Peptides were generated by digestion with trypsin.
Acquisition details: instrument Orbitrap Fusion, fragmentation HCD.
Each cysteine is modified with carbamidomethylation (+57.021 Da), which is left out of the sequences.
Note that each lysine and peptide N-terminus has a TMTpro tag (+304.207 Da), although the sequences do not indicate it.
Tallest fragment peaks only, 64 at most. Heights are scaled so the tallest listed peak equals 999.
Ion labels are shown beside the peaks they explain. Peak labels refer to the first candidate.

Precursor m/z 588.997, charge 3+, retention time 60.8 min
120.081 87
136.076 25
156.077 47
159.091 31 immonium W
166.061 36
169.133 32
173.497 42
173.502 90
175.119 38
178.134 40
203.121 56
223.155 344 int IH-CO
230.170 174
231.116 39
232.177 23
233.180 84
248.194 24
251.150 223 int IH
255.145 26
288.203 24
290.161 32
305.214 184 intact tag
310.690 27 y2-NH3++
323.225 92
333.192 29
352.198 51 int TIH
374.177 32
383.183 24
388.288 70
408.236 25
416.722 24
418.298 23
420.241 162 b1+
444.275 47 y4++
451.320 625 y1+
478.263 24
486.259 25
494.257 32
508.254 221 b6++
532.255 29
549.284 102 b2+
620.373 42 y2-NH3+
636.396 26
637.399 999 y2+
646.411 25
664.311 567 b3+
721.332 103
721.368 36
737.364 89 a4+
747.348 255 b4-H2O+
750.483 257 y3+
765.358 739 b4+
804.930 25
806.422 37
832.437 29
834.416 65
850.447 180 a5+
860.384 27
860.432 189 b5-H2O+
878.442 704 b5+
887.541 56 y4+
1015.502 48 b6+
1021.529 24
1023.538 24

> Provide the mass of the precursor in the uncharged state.
Subtract 1.00728 from the m/z and multiply the result by 3: 1763.969 Da.

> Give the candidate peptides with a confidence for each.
{"DEDTIHIWK": 0.99}

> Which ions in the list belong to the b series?
b1, b2, b3, b4, b5 and b6.